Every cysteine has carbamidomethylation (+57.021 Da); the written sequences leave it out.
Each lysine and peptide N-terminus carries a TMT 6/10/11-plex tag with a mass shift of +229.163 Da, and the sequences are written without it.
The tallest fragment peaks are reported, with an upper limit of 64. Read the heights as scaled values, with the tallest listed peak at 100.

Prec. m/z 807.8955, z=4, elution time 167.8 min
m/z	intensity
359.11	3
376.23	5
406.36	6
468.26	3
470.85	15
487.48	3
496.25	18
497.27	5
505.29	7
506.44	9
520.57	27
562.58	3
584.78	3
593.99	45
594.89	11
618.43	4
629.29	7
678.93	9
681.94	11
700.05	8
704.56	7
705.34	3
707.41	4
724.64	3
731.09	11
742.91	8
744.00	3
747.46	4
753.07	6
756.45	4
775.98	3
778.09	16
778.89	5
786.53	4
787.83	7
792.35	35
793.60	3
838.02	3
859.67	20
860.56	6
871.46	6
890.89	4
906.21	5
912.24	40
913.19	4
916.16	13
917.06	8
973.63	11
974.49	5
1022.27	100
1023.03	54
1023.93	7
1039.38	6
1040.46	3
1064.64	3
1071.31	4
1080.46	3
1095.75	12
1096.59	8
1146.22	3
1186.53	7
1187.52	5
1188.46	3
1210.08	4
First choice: EHPW[Dioxidation]EVM[Oxidation]PDLYFYRDPEEIEK [high, 85%]
PTMs: dioxidation on W4 and oxidation on M7; Calculated mass: 3227.5527 Da; Precursor error: +0.1 ppm; Explained intensity: 60%; Bonds covered: 11 of 20; Source protein: Small ribosomal subunit protein uS2 (Rpsa, P14206); Species: Mus musculus
Interpreted peaks:
mz,ion
376.23,y1
468.26,a2
470.85,b5++
496.25,b2
497.27,b2 M+1
505.29,y2
520.57,b6++
593.99,b7++
618.43,y3
681.94,y14+++
700.05,b9++
731.09,y15+++
747.46,y4
756.45,b10++
778.09,y10++
838.02,b11++
859.67,y11++
912.24,y19+++
916.16,y12++
973.63,y6 or y13++
1022.27,y14++
1039.38,b6
1040.46,b6 M+1
1095.75,y15++
1186.53,b7
1187.52,b7 M+1

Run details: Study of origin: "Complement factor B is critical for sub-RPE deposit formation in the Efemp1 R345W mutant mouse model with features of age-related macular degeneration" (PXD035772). The sample is from Mus musculus. Digestion protease: trypsin. Instrument = Orbitrap Fusion Lumos; fragmentation = CID. MS2 resolution: low (0.5 m/z tolerance).